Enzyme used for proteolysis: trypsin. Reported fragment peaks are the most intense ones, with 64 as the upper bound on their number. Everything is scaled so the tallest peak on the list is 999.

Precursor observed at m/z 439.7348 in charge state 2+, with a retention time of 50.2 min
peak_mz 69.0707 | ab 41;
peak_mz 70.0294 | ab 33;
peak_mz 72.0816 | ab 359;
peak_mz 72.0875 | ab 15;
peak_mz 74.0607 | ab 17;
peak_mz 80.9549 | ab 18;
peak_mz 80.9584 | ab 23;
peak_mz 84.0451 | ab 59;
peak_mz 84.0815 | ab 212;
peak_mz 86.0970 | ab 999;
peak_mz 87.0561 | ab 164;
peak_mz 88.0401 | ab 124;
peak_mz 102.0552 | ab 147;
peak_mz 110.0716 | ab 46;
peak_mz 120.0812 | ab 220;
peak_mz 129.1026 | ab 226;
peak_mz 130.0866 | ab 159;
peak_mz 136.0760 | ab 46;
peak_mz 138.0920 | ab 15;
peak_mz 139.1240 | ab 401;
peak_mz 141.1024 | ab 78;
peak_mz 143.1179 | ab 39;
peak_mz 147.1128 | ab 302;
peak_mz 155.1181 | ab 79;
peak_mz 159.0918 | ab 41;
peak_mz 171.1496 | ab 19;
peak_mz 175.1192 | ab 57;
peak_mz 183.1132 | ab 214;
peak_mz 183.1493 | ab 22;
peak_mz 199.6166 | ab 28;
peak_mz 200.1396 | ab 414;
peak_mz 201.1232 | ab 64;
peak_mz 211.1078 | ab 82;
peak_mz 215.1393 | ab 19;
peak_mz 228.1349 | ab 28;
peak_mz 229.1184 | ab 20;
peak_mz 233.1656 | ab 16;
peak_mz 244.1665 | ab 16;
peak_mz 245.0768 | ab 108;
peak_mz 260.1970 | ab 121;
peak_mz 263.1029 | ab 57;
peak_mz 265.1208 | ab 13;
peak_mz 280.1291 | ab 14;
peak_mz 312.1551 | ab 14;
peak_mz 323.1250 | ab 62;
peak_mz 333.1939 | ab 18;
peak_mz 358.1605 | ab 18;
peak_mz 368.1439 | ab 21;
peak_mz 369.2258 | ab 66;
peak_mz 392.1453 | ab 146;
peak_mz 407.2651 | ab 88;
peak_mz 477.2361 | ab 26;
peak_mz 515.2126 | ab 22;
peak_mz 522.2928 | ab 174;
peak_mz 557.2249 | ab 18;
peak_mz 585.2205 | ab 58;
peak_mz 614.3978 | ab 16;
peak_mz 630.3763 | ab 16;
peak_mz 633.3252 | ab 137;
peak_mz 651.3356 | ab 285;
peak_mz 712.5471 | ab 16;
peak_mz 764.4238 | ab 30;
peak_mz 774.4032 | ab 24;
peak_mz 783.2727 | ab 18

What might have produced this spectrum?
NLEDFIK (0.99)

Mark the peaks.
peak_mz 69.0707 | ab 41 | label none;
peak_mz 70.0294 | ab 33 | label none;
peak_mz 72.0816 | ab 359 | label none;
peak_mz 72.0875 | ab 15 | label none;
peak_mz 74.0607 | ab 17 | label none;
peak_mz 80.9549 | ab 18 | label none;
peak_mz 80.9584 | ab 23 | label none;
peak_mz 84.0451 | ab 59 | label imm E-H2O;
peak_mz 84.0815 | ab 212 | label imm K-NH3;
peak_mz 86.0970 | ab 999 | label imm L/I;
peak_mz 87.0561 | ab 164 | label a1;
peak_mz 88.0401 | ab 124 | label imm D;
peak_mz 102.0552 | ab 147 | label imm E;
peak_mz 110.0716 | ab 46 | label none;
peak_mz 120.0812 | ab 220 | label imm F;
peak_mz 129.1026 | ab 226 | label y1-H2O;
peak_mz 130.0866 | ab 159 | label y1-NH3;
peak_mz 136.0760 | ab 46 | label none;
peak_mz 138.0920 | ab 15 | label none;
peak_mz 139.1240 | ab 401 | label none;
peak_mz 141.1024 | ab 78 | label none;
peak_mz 143.1179 | ab 39 | label none;
peak_mz 147.1128 | ab 302 | label y1;
peak_mz 155.1181 | ab 79 | label none;
peak_mz 159.0918 | ab 41 | label none;
peak_mz 171.1496 | ab 19 | label none;
peak_mz 175.1192 | ab 57 | label none;
peak_mz 183.1132 | ab 214 | label none;
peak_mz 183.1493 | ab 22 | label none;
peak_mz 199.6166 | ab 28 | label none;
peak_mz 200.1396 | ab 414 | label a2;
peak_mz 201.1232 | ab 64 | label none;
peak_mz 211.1078 | ab 82 | label b2-NH3;
peak_mz 215.1393 | ab 19 | label none;
peak_mz 228.1349 | ab 28 | label b2;
peak_mz 229.1184 | ab 20 | label none;
peak_mz 233.1656 | ab 16 | label none;
peak_mz 244.1665 | ab 16 | label none;
peak_mz 245.0768 | ab 108 | label int ED;
peak_mz 260.1970 | ab 121 | label y2;
peak_mz 263.1029 | ab 57 | label int DF;
peak_mz 265.1208 | ab 13 | label none;
peak_mz 280.1291 | ab 14 | label none;
peak_mz 312.1551 | ab 14 | label none;
peak_mz 323.1250 | ab 62 | label none;
peak_mz 333.1939 | ab 18 | label none;
peak_mz 358.1605 | ab 18 | label int LED;
peak_mz 368.1439 | ab 21 | label none;
peak_mz 369.2258 | ab 66 | label none;
peak_mz 392.1453 | ab 146 | label int EDF;
peak_mz 407.2651 | ab 88 | label y3;
peak_mz 477.2361 | ab 26 | label none;
peak_mz 515.2126 | ab 22 | label none;
peak_mz 522.2928 | ab 174 | label y4;
peak_mz 557.2249 | ab 18 | label none;
peak_mz 585.2205 | ab 58 | label none;
peak_mz 614.3978 | ab 16 | label none;
peak_mz 630.3763 | ab 16 | label none;
peak_mz 633.3252 | ab 137 | label y5-H2O;
peak_mz 651.3356 | ab 285 | label y5;
peak_mz 712.5471 | ab 16 | label none;
peak_mz 764.4238 | ab 30 | label y6;
peak_mz 774.4032 | ab 24 | label none;
peak_mz 783.2727 | ab 18 | label none

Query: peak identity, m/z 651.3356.
m/z 651.3356 corresponds to y5, i.e. the last 5 residues (EDFIK), charge 1+.

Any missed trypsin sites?
No missed cleavages.

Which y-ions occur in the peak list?
y1, y2, y3, y4, y5 and y6.

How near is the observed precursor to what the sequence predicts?
Theory gives m/z 439.7345; the error is then +0.6 ppm.